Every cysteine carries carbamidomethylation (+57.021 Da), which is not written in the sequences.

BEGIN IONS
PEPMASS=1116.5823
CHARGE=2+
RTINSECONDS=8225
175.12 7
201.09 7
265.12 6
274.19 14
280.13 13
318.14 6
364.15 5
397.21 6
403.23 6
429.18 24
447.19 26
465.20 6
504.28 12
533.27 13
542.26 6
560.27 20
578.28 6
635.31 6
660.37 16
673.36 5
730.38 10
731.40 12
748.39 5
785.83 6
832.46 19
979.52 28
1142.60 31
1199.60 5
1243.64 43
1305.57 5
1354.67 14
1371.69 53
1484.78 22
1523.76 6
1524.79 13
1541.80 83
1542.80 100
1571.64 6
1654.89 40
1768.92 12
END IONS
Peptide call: EAYTLLGLQTYFTAGVTEVR 99%
Molecular formula: C102H158N24O32 | Calculated mass: 2231.1474 Da | Explained intensity: 84% | Cleavages seen: 17 of 19 | Measured neutral mass: 2231.150 Da | Residues whose order the peaks leave open: E1-A2, G15-V16
Annotation: 1542.80 [y14 M+1] | 1541.80 [y14] | 1371.69 [y12] | 1243.64 [y11] | 1654.89 [y15] | 1142.60 [y10] | 979.52 [y9] | 447.19 [b4-H2O] | 1484.78 [y13] | 560.27 [b5-H2O] | 832.46 [y8] | 660.37 [y6] | 1354.67 [y12-NH3] | 274.19 [y2] | 1524.79 [y14-NH3] | 504.28 [y4] | 731.40 [y7] | 730.38 [b7-H2O] | 201.09 [b2] | 175.12 [y1] | 578.28 [b5] | 465.20 [b4] | 403.23 [y3] | 265.12 [internal-YT] | 364.15 [b3] | 673.36 [b6-H2O] | 748.39 [b7]

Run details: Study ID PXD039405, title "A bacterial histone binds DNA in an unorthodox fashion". Experimental condition: organism: Bdellovibrio bacteriovorus; material: cells; extract: whole cell extract; method: Q Exactive, HCD, 120 min gradient. Protein cleavage by trypsin. The data were collected using HCD fragmentation.